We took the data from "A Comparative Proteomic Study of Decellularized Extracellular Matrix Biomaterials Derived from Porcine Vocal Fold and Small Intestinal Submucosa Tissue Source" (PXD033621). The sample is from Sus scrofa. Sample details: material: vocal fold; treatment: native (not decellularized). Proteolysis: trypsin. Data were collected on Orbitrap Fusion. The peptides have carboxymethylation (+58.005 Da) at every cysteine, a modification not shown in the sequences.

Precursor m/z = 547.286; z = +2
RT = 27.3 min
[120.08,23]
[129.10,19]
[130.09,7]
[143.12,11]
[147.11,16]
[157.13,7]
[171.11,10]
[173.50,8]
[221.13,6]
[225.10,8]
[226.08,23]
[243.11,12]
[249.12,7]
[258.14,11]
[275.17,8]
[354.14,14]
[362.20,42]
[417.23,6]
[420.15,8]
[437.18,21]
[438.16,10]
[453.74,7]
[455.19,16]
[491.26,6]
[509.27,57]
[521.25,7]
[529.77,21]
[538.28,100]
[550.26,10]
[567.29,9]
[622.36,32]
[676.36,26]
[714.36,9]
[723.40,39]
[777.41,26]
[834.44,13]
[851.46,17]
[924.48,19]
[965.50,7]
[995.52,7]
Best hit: QNQTLFSQK (0.99)
Modified residues: none
Formula: C47H76N14O16
Monoisotopic mass: 1092.5564 Da
Share of listed intensity explained: 70%
Bonds covered: 8 of 8
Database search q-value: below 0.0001
Stretches of unproven order: none
Matched peaks:
  120.08 imm F
  129.10 y1-H2O
  130.09 y1-NH3
  147.11 y1
  225.10 b2-H2O
  226.08 b2-NH3
  243.11 b2
  258.14 y2-NH3
  275.17 y2
  354.14 b3-NH3
  362.20 y3
  417.23 y7-H2O^2
  455.19 b4-NH3
  491.26 y4-H2O
  509.27 y4
  538.28 prec-H2O^2
  567.29 b5-H2O
  622.36 y5
  714.36 b6-H2O
  723.40 y6
  834.44 y7-NH3
  851.46 y7
  965.50 y8
Further peaks fit a co-eluting peptide: VAFTGSTQVGK, charge 2, m/z 547.80; its peaks: b2 171.11, y7 676.36, y8 777.41, y9 924.48, y10 995.52